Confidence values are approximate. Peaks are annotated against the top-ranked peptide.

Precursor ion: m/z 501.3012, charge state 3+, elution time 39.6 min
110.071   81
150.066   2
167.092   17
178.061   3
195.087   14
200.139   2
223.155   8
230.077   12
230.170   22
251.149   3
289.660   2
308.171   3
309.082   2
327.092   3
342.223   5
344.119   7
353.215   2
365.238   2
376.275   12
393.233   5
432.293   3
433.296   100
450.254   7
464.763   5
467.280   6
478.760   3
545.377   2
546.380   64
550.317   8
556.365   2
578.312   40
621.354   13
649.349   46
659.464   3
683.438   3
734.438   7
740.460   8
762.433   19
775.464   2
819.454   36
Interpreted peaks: y1+ +K[TMT6plex] 376.275; y2+ +G 433.296; y3+ +I 546.380; y4+ +H 683.438; y4++ 342.223; y5+ +G 740.460; b1+ +[TMT6plex]-Y 393.233; b2+ +G 450.254; b3+ +Q 578.312; b4+ +A 649.349; b5+ +I 762.433; b6+ +G 819.454; b7++ +H 478.760; a1+ 365.238; a3+ 550.317; a4+ 621.354; a5+ 734.438; int GH-CO 167.092; int GH 195.087; int HI-CO 223.155; int HI 251.149; int IGH 308.171; immonium H 110.071; whole tag 230.170
Top candidate: [TMT6plex]-YGQAIGHIGK[TMT6plex]
Match probability: 99%
Mods: a TMT 6/10/11-plex tag on the N-terminus and a TMT 6/10/11-plex tag on K10; Chemical formula: C63[13C]8H114N16[15N]2O17; Calculated mass: 1500.8818 Da; Error: -0.0 ppm; Share of listed intensity explained: 90%; Bond coverage: 9 of 9; Observed mass: 1500.882 Da

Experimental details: Enzymatic digestion was performed using trypsin.